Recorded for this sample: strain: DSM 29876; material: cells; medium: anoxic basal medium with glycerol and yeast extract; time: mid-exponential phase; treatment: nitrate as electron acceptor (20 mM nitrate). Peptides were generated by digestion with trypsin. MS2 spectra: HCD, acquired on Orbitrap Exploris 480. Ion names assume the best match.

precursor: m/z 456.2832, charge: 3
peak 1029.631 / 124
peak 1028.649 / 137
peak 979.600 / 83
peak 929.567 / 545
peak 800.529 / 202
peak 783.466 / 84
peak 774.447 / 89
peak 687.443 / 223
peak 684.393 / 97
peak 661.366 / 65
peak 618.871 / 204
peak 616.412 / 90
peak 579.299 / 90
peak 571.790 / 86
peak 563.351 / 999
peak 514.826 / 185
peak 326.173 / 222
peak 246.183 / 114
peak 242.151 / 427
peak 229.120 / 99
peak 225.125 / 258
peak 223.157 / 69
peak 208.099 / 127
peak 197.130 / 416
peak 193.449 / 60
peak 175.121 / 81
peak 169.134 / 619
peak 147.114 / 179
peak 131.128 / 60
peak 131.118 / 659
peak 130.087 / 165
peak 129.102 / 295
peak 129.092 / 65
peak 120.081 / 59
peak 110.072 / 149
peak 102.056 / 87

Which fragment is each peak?
563.351 y10^2+; 169.134 int PV-CO; 929.567 y8; 242.151 b2; 197.130 int PV; 129.102 y1-H2O; 225.125 b2-NH3; 687.443 y6; 326.173 int PVE; 618.871 y11-NH3^2+; 800.529 y7; 514.826 y9^2+; 147.114 y1; 130.087 y1-NH3; 1028.649 y9; 246.183 y2; 229.120 int VE; 616.412 y5; 102.056 Imm-E

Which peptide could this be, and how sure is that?
#1 LQPVEIAKELVK - secure, 99%